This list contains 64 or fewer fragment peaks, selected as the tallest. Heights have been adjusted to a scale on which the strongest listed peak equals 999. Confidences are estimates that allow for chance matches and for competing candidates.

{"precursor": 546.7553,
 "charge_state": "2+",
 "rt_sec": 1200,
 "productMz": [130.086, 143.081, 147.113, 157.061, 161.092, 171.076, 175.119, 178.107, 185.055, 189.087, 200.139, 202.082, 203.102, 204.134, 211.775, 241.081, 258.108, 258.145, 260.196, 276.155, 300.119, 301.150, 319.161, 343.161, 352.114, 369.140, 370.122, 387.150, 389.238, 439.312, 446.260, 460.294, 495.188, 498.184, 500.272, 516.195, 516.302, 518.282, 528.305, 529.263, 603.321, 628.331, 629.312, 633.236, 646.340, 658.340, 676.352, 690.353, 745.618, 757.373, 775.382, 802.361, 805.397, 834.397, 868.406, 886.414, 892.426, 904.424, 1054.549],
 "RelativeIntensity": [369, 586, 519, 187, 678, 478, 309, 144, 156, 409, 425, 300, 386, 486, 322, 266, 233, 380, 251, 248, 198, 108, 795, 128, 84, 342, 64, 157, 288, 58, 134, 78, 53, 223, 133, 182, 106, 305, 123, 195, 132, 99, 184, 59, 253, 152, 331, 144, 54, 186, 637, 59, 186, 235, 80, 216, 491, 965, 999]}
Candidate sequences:
#1 STEEQEIEK 0.99
Formula: C44H73N11O21; Cleavages seen: 7 of 8; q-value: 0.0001; Observed mass: 1091.496 Da; Residues whose order the peaks leave open: S1-T2
What each peak is:
ion	m/z
y1-17	130.086
y1	147.113
a2	161.092
b2-18	171.076
b2	189.087
internal EQ	258.108
y2-18	258.145
y2	276.155
b3-18	300.119
internal EEQ-18	369.140
internal EEQ	387.150
y3	389.238
y4-18	500.272
internal EEQE	516.195
y4	518.282
y5-18	628.331
y5-17	629.312
y5	646.340
y6-18	757.373
y6	775.382
y7-18	886.414
y7	904.424
Probable co-eluting peptide: SNSEETGELK (2+, m/z 547.25): b2 202.082, y2 260.196, y4 446.260, y6 676.352, y7 805.397, y8 892.426

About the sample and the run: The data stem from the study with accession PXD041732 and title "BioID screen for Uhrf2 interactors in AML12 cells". The sample originates from Mus musculus. Cells lysed in BioID buffer; biotinylated proteins captured on streptavidin Dynabeads, washed, on-bead trypsin digestion overnight; peptides in 3% acetonitrile/0.1% formic acid analysed by LC-MS/MS on a Q Exactive HF. Sample details: strain: AML12; material: hepatocyte cell line cells; genotype: doxycycline-inducible Uhrf2-BioID; treatment: doxycycline + MG-132; dose: doxycycline 10 ug/ml, MG-132 5 uM; medium: DMEM, 10% FBS, 1% penicillin/streptomycin, 50 uM biotin; extract: streptavidin pull-down of biotinylated proteins. Peptides were generated by digestion with trypsin. Acquisition instrument: Q Exactive HF.